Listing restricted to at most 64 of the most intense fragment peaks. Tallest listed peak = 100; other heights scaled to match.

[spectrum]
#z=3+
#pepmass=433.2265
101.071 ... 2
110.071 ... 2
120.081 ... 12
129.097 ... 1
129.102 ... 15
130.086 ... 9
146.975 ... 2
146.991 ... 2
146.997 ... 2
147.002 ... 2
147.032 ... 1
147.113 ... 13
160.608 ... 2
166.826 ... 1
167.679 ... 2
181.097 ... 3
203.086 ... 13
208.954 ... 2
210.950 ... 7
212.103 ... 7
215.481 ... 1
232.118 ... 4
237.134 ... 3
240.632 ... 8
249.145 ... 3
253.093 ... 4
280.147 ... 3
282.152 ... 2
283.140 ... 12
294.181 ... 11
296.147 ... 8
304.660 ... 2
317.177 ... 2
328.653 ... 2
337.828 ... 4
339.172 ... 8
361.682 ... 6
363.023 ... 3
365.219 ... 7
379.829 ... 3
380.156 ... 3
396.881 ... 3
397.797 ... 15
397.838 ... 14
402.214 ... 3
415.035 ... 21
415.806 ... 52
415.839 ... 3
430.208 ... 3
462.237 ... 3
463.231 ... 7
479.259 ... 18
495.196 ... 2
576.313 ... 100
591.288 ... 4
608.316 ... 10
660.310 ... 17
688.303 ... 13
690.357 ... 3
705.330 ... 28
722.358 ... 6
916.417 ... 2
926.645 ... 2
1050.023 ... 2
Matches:
* KVHDQNPNAFK - 99%
Mods: none | Theoretical neutral mass: 1296.6575 Da | Intensity explained: 59% | Bond coverage: 7 of 10 | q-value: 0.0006 | Stretches of unproven order: K1-D4
Matched peaks:
101.07: imm Q
110.07: imm H
120.08: imm F
129.10: y1-H2O
130.09: y1-NH3
147.11: y1
212.10: int(NP)
232.12: b4-NH3++
237.13: int(VH)
240.63: b4++
253.09: int(HD)
280.15: y5-NH3++
283.14: int(PNA)
294.18: y2
296.15: b5-NH3++
304.66: b5++
361.68: b6++
365.22: y3
430.21: int(PNAF)
463.23: b4-NH3
479.26: y4
495.20: int(HDQN)
576.31: y5
591.29: b5-NH3
608.32: b5
690.36: y6
705.33: b6-NH3
722.36: b6

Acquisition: The analysed material came from Exaiptasia diaphana. Sample details: material: whole anemones; extract: TiO2 phosphopeptide enrichment after high pH fractionation. Peptides were generated by digestion with trypsin. Where isotope peaks gave a fragment's charge, it was converted to its singly charged m/z.